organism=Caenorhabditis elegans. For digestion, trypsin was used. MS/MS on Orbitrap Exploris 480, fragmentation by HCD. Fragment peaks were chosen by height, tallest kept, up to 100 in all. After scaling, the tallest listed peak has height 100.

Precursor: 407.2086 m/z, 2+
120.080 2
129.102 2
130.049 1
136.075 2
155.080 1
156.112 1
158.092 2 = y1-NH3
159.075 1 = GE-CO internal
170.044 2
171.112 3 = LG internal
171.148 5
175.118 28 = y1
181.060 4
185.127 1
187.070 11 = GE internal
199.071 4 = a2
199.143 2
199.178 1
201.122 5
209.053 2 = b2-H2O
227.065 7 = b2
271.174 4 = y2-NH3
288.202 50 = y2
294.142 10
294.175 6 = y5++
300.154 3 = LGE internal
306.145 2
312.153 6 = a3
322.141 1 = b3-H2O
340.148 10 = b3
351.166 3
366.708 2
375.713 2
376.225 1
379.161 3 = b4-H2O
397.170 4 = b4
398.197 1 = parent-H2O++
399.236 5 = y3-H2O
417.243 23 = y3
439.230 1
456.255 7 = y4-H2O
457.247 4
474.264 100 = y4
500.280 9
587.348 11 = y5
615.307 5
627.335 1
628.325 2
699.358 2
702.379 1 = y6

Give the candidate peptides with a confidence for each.
(pyro)-EDLGEIR (prob. 90%)

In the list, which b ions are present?
b2, b3 and b4.

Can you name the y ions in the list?
y1, y2, y3, y4, y5 and y6.

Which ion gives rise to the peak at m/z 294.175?
m/z 294.175 is identified as y5++, representing the last 5 residues (LGEIR), charge 2+.

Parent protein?
Large ribosomal subunit protein uL10 (rplp-0, Q93572), residues 93 to 99; the same sequence is also encoded elsewhere (other genes: 1).